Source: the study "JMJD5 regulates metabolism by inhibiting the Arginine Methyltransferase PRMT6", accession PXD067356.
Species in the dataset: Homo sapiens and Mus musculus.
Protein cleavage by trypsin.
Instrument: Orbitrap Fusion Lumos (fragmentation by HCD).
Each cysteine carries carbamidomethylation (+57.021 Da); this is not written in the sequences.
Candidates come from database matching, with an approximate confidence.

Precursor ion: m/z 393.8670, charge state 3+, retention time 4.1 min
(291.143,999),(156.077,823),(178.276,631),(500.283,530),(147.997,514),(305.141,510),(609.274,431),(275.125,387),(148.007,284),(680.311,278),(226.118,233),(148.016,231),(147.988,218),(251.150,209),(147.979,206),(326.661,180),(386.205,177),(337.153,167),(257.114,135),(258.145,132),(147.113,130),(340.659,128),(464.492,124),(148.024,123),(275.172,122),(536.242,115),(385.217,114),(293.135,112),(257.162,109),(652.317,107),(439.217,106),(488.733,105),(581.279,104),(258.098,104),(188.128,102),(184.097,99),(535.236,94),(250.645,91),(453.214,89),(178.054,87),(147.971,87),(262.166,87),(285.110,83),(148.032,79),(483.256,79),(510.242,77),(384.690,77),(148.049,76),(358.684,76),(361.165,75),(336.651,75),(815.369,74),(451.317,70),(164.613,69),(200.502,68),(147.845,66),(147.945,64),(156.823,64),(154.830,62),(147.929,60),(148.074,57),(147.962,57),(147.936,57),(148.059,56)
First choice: ADREHAPQQK
Probability correct: 90%
Next best: none close
Mods: none; Elemental formula: C48H78N18O17; Monoisotopic mass: 1178.5792 Da; Precursor error: -0.1 ppm; Cleavages seen: 4 of 9; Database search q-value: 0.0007; Neutral mass: 1178.579 Da
Peak identities: 147.113 = y(1), 275.172 = y(2), 500.283 = y(4), 250.645 = y(4)^2, 609.274 = b(5), 305.141 = b(5)^2, 680.311 = b(6), 340.659 = b(6)^2, 453.214 = b(8)^2, 257.162 = y(2)-18, 258.145 = y(2)-17, 385.217 = y(3)-18, 386.205 = y(3)-17, 483.256 = y(4)-17, 581.279 = a(5), 652.317 = a(6)